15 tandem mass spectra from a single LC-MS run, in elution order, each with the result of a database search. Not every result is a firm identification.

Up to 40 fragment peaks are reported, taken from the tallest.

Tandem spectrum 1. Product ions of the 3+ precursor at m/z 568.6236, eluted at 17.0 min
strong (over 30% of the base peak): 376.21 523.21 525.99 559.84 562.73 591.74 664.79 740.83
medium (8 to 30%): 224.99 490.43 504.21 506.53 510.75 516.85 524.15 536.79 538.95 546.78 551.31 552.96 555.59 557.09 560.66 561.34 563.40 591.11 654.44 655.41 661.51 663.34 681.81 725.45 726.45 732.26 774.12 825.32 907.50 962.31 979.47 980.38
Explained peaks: b2 224.99, y1 376.21, b8++ 490.43, b9-H2O++ 516.85, y2 523.21, y2 M+1 524.15, b9++ 525.99, prec-H2O+++ 562.73, b10++ 591.74, y3 654.44, b11++ 664.79, y4 725.45, y10++ 740.83, b8 979.47
Plausible peptides:
1. SHPQHYTQAMFK[+229.1629] (70%)

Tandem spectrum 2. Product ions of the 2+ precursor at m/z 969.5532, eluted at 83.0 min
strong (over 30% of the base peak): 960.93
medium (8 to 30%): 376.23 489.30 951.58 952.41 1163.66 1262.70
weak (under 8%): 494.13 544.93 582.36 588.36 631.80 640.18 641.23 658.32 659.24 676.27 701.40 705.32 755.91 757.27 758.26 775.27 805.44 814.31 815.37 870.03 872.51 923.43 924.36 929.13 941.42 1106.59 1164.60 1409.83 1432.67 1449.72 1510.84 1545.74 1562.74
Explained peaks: y1 376.23, y2 489.30, y3 588.36, b6-H2O 658.32, b6 676.27, y4 701.40, y12++ 755.91, b7-H2O 757.27, b7 775.27, y13++ 805.44, b8-H2O 814.31, y14++ 870.03, y6 872.51, a9 941.42, y7-H2O 951.58, prec-H2O++ 960.93, y8 1106.59, y9 1163.66, y9 M+1 1164.60, y10 1262.70, y11 1409.83, b14-NH3 1432.67, b14 1449.72, y12 1510.84, b15-NH3 1545.74, b15 1562.74
Plausible peptides:
1. QAEVTFVGHPGNLVIK[+229.1629] (99%)

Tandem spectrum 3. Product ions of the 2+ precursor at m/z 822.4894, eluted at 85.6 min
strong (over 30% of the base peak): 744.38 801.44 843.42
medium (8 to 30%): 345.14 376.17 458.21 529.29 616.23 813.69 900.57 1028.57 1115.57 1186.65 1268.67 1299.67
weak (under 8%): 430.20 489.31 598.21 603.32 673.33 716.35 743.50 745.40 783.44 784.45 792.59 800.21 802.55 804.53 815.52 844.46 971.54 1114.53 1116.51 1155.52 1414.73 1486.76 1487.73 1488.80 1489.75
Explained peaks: b1 345.14, y1 376.17, a2 430.20, b2 458.21, y2 489.31, b3 529.29, b4-H2O 598.21, y3 603.32, b4 616.23, b5 673.33, a6 716.35, b6 744.38, b6 M+1 745.40, y5-H2O 783.44, y5-NH3 784.45, y5 801.44, y5 M+1 802.55, prec-H2O++ 813.69, a7 815.52, b7 843.42, b7 M+1 844.46, y6 900.57, y7 971.54, y8 1028.57, y9 1115.57, y9 M+1 1116.51, b10 1155.52, y10 1186.65, b11 1268.67, y11 1299.67
Plausible peptides:
1. [+229.1629]-DLASGAVPTNLK[+229.1629] (99%)

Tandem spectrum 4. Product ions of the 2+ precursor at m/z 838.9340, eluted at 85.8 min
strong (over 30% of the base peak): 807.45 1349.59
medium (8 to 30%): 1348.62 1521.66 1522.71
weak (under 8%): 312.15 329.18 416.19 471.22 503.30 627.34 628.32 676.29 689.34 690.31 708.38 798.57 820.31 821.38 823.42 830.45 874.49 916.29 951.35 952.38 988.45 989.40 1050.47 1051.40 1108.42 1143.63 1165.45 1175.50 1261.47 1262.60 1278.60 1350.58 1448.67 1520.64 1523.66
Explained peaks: y3-NH3 312.15, b2 416.19, b3 503.30, y7 627.34, b5 689.34, b5 M+1 690.31, y8-H2O 708.38, b6 820.31, b7 951.35, b7 M+1 952.38, y10 988.45, b8 1050.47, y13 1261.47, y14 or b12 1348.62
Plausible peptides:
1. [+229.1629]-VSSGEMMVGGLAPGR (90%)

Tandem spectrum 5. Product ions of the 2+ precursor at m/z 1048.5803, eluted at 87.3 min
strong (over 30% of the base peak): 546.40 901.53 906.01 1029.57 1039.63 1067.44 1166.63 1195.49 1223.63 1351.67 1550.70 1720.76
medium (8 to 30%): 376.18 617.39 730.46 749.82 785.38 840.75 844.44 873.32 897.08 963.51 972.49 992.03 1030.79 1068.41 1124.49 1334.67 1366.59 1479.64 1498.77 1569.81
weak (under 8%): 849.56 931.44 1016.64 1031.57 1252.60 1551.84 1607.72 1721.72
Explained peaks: y1 376.18, y3 546.40, y4 617.39, y5 730.46, y13++ 749.82, y14++ 785.38, y6 844.44, y15++ 849.56, b8 873.32, y7 901.53, y16++ 906.01, y17++ 963.51, y8 972.49, y18++ 992.03, y9 1029.57, prec-H2O++ 1039.63, b10 1067.44, b10 M+1 1068.41, b11 1124.49, y10 1166.63, b12 1195.49, y11 1223.63, b13 1252.60, y12-NH3 1334.67, y12 1351.67, b14 1366.59, b15 1479.64, y13 1498.77, b16 1550.70, y14 1569.81, b17 1607.72, b18 1720.76, b18 M+1 1721.72
Plausible peptides:
1. IGDLQAFQGHGAGNLAGLK[+229.1629] (99%)

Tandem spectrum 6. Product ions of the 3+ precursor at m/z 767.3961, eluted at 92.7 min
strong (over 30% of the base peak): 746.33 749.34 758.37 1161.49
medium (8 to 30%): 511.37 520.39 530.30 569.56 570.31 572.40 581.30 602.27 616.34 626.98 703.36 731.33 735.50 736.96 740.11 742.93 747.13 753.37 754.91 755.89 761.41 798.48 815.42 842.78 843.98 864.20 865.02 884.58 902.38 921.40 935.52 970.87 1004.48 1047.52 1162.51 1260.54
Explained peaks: b8++ 520.39, y5 572.40, y10++ 581.30, b4 616.34, b10++ 626.98, y13++ 742.93, prec-H2O+++ 761.41, b6 815.42, y15++ 842.78, b7 902.38, b15++ 921.40, b16++ 970.87, y9 1047.52, y10 1161.49, y10 M+1 1162.51, y11 1260.54
Plausible peptides:
1. [+229.1629]-ALSDAQSHVNC[+57.0215]LSDLVGQR as its M+1 isotope (99%)

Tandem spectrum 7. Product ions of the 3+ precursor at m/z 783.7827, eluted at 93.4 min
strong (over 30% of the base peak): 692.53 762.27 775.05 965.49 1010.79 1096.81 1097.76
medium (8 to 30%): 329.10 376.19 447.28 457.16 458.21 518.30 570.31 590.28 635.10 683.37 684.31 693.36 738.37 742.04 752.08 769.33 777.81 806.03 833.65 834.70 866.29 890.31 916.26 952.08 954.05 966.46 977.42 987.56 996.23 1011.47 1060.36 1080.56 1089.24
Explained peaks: b1 329.10, y1 376.19, y2 447.28, y3 518.30, b3 570.31, b9++ 635.10, b4 683.37, b4 M+1 684.31, b10++ 692.53, y5 738.37, b11++ 742.04, y12-H2O++ 775.05, b12++ 806.03, y13++ 833.65, y6 866.29, y14++ 890.31, b14++ 916.26, y15++ 954.05, y7 965.49, y7 M+1 966.46, y16++ 1010.79, y8 1080.56
Plausible peptides:
1. [+229.1629]-VLQIVTNRDDVQGYAAK[+229.1629] as its M+1 isotope (90%)

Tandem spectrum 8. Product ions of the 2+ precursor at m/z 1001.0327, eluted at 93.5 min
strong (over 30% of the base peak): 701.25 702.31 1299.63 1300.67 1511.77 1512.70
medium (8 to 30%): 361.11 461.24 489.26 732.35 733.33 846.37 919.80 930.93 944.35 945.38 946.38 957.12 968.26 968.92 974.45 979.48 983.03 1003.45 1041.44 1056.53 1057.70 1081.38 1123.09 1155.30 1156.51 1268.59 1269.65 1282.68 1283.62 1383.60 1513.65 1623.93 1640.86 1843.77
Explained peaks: b1 361.11, a2 461.24, b2 489.26, b4 701.25, b4 M+1 702.31, y6 733.33, y7 846.37, y8 945.38, y8 M+1 946.38, b7 1056.53, b9 1268.59, y11-NH3 1283.62, y11 1300.67, b10 1383.60, y13 1512.70, y13 M+1 1513.65, y14 1640.86
Plausible peptides:
1. [+229.1629]-MQPDQQVVIN[+0.9840]C[+57.0215]AIVR (75%)

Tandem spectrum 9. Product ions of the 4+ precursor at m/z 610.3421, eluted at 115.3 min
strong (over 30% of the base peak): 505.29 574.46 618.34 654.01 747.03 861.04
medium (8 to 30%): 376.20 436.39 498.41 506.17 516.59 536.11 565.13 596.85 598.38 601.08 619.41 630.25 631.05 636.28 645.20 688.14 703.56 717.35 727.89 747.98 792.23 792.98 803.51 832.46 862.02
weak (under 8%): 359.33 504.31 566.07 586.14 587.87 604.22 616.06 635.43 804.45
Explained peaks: y1 376.20, y2 505.29, y2 M+1 506.17, b13+++ 574.46, b4-H2O 598.38, y3 618.34, y3 M+1 619.41, y8++ 654.01, y9++ 703.56, y4 717.35, b11++ 727.89, y10++ 747.03, b12++ 792.23, y11++ 803.51, b6 832.46, b13++ 861.04
Plausible peptides:
1. [+229.1629]-VLSSSEISVHWEHVLEK[+229.1629] as its M+1 isotope (99%)

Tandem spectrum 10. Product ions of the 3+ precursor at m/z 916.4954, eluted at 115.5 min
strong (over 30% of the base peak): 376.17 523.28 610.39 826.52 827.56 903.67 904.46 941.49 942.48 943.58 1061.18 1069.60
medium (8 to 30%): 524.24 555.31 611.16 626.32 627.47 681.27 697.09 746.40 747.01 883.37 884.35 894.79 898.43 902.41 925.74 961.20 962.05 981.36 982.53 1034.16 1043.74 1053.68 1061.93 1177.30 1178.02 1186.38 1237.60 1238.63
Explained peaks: y1 376.17, y2 523.28, y2 M+1 524.24, y8++ 555.31, y3 610.39, b4 626.32, y4 681.27, b12-H2O++ 697.09, b13-H2O++ 746.40, b6 826.52, b15++ 883.37, y15++ 903.67, b7 941.49, b7 M+1 942.48, y16++ 961.20, y7 981.36, y18++ 1061.18, b21-H2O++ 1177.30, b21++ 1186.38, y9 1237.60
Plausible peptides:
1. [+229.1629]-SPVISIDPPSSTVQQGQDASFK[+229.1629] as its M+1 isotope (80%)
2. [+229.1629]-SPVISIDPPSSTVQQGQ[+0.9840]DASFK[+229.1629] (5%)

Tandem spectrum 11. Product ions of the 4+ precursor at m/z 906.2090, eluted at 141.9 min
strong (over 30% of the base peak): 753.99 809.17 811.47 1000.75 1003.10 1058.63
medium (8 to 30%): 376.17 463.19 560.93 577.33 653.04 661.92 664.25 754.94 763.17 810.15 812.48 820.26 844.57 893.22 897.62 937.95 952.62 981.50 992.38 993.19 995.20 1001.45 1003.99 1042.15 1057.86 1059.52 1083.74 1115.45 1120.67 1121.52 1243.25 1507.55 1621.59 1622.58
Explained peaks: y1 376.17, y2 463.19, y8++ 560.93, y3 577.33, y4 664.25, b12++ 753.99, y13++ 809.17, y5 811.47, y5 M+1 812.48, y14++ 844.57, y17++ 1000.75, b17++ 1003.10, y18++ 1057.86, y8 1120.67, y8 M+1 1121.52, b13 1621.59, b13 M+1 1622.58
Plausible peptides:
1. [+229.1629]-TPSTMENDSSNLDPSQAPSLAQPLVFSNSK[+229.1629] as its M+1 isotope (85%)

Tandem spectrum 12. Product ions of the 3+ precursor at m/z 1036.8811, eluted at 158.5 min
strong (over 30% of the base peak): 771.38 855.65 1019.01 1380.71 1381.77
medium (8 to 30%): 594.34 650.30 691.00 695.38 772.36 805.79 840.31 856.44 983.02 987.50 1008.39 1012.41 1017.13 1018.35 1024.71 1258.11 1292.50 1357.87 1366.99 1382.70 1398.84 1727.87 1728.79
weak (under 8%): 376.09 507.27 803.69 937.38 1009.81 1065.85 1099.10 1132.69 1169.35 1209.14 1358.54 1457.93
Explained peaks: y1 376.09, y2 507.27, y3 594.34, b11++ 650.30, b12-H2O++ or y10++ 691.00, y4 695.38, b5 771.38, b5 M+1 772.36, b14-H2O++ 805.79, y13++ 855.65, y6 937.38, y17++ 1012.41, y20++ 1169.35, b22++ 1258.11, b24-H2O++ 1357.87, b24++ 1366.99, y10 1380.71, y10 M+1 1381.77, b12 1398.84, b15 1727.87, b15 M+1 1728.79
Plausible peptides:
1. [+229.1629]-SIQNVPESSGAVETVPAFQEITSMK[+229.1629] as its M+1 isotope (80%)
2. [+229.1629]-SIQN[+0.9840]VPESSGAVETVPAFQEITSMK[+229.1629] (5%)

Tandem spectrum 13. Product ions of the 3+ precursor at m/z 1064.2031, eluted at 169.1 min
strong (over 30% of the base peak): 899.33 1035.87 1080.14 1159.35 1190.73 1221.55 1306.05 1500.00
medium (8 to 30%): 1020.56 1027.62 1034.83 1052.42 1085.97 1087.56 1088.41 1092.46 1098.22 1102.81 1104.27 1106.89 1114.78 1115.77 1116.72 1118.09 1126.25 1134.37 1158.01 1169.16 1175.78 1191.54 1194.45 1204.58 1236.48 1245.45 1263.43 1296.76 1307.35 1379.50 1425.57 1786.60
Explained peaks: y16++ 1034.83, b9-NH3 1204.58, b9 1221.55, b21-H2O++ 1296.76, b21++ 1306.05, b22++ 1379.50, y10 1500.00
Plausible peptides:
1. [+229.1629]-TGC[+57.0215]IPSNYVAPVDSIQAEEWYFGK[+229.1629] as its M+1 isotope (45%)
2. [+229.1629]-ADISSWFMEAIEYIDAVK[+229.1629]DC[+57.0215]RGR (15%)
3. [+229.1629]-TGC[+57.0215]IPSNYVAPVDSIQ[+0.9840]AEEWYFGK[+229.1629] (5%)

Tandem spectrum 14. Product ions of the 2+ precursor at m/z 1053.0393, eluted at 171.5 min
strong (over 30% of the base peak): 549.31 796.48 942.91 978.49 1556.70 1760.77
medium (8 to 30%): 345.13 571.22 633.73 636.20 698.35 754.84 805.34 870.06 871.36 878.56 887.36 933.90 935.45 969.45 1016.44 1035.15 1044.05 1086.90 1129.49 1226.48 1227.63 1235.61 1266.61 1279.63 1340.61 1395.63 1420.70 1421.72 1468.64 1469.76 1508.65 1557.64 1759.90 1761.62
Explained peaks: no ion series assigned
Plausible peptides: unknown

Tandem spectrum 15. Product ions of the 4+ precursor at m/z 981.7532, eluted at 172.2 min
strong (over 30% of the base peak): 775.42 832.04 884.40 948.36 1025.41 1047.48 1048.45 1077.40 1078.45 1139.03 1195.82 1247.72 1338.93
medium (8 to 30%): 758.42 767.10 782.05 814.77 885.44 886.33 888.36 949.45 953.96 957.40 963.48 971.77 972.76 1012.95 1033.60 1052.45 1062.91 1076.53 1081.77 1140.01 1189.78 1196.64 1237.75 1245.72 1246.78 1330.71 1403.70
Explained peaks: b7 948.36, y16++ 1025.41, b8 1047.48, y19++ 1195.82, y20-H2O++ 1237.75, y20++ 1246.78, b10 1247.72, y22++ 1338.93, y23++ 1403.70
Plausible peptides:
1. [+229.1629]-IESSSSQVAEGQTLDLNC[+57.0215]LVAGQ[+0.9840]AHAQVTWHK[+229.1629] (25%)
2. [+229.1629]-IESSSSQVAEGQTLDLNC[+57.0215]LVAGQAHAQ[+0.9840]VTWHK[+229.1629] (25%)
3. [+229.1629]-IESSSSQVAEGQTLDLN[+0.9840]C[+57.0215]LVAGQAHAQVTWHK[+229.1629] (20%)
4. [+229.1629]-IESSSSQVAEGQ[+0.9840]TLDLNC[+57.0215]LVAGQAHAQVTWHK[+229.1629] (5%)

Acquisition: The sample was obtained from Homo sapiens. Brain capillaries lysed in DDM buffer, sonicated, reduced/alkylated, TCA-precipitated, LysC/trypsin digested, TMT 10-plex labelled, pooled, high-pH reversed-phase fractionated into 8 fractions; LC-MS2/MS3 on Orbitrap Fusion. enzyme=trypsin. The spectra come from Orbitrap Fusion, and fragmentation was by CID. Fragments were measured at unit resolution, so match them within 0.5 m/z.